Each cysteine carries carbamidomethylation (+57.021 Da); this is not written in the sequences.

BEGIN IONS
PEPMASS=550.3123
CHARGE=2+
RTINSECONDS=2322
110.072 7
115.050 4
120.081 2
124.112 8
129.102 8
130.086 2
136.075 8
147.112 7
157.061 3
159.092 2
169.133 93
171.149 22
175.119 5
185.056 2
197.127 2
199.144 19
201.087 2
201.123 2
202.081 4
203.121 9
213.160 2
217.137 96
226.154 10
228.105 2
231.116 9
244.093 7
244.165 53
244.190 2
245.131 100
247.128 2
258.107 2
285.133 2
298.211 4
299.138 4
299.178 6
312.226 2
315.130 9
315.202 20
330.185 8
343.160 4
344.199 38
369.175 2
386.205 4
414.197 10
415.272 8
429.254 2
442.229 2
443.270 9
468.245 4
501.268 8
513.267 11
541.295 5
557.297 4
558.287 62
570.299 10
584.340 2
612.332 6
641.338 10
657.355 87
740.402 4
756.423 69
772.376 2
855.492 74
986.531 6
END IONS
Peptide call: LMVVVGGQ[Deamidated]APK 99%
Modified residues: deamidation on Q8; Formula: C49H86N12O14S; Calculated monoisotopic mass: 1098.6107 Da; Error: -0.6 ppm; Bonds covered: 9 of 10; Source protein: Kelch-like protein 2 (KLHL2, O95198); Residues: 308-318; Organism: Homo sapiens; Order not fixed by the main ion series: G7-Q8
Peak labels:
  115.050 internal-GG
  129.102 y1-H2O+
  130.086 y1-NH3+
  147.112 y1+
  171.149 internal-VV-CO
  199.144 internal-VV
  201.087 internal-Q[Deamidated]A
  203.121 internal-MV-CO
  217.137 a2+
  226.154 y2-H2O+
  231.116 internal-MV
  244.093 internal-GGQ[Deamidated]
  244.165 y2+
  245.131 b2+
  258.107 internal-GQ[Deamidated]A
  298.211 internal-VVV
  315.130 internal-GGQ[Deamidated]A
  315.202 y3+
  330.185 internal-MVV
  343.160 internal-VGGQ[Deamidated]
  344.199 b3+
  415.272 a4+
  429.254 internal-MVVV
  443.270 b4+
  501.268 y5+
  558.287 y6+
  657.355 y7+
  756.423 y8+
  855.492 y9+
  986.531 y10+

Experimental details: Origin (species): Homo sapiens. The digesting enzyme was trypsin. Precursor fragmentation: HCD.